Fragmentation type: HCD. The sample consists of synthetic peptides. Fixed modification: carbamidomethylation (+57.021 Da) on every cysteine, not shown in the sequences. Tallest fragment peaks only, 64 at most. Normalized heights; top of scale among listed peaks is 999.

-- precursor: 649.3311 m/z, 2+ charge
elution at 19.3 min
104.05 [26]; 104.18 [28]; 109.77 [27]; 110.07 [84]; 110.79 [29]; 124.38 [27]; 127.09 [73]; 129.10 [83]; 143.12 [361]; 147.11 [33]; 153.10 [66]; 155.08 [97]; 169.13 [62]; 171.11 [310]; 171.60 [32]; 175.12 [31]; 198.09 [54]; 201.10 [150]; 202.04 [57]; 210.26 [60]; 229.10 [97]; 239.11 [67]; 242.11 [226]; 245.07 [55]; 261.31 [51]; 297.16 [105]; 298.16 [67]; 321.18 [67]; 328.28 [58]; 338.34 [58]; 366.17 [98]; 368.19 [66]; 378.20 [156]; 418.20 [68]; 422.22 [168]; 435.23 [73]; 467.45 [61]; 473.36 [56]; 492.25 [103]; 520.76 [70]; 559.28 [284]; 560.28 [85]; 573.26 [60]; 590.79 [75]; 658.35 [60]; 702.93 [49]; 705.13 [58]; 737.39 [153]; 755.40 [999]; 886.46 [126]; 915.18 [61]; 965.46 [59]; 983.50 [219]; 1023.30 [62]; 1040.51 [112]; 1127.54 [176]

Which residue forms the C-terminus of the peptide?
The residue is lysine (K).

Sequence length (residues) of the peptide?
13 residues in total.

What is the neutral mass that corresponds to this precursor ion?
With 1.00728 as the proton mass, (m/z − 1.00728) × 2 = 1296.648 Da.

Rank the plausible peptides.
1. VASGPMPVHTSSK	99%

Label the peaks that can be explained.
mz,ion
104.05,Imm-M
110.07,Imm-H
127.09,internal GP-CO
129.10,y1-H2O
143.12,a2
147.11,y1
153.10,b2-H2O
155.08,internal GP
171.11,b2
201.10,internal PM-CO
229.10,internal PM
239.11,internal HT
242.11,internal SGP
297.16,b4-H2O
321.18,y3
378.20,y7 2+
422.22,y4
435.23,internal PVHT
492.25,y9 2+
520.76,y10 2+
559.28,y5
590.79,y12-H2O 2+
658.35,y6
737.39,y7-H2O
755.40,y7
886.46,y8
983.50,y9
1040.51,y10
1127.54,y11

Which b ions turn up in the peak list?
b2.

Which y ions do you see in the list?
y1, y3, y4, y5, y6, y7, y8, y9, y10 and y11.

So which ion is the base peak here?
You are looking at y7 at m/z 755.40, which corresponds to the last 7 residues (PVHTSSK), charge 1+.

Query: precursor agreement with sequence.
m/z (calc) = 649.3321; error = -1.5 ppm.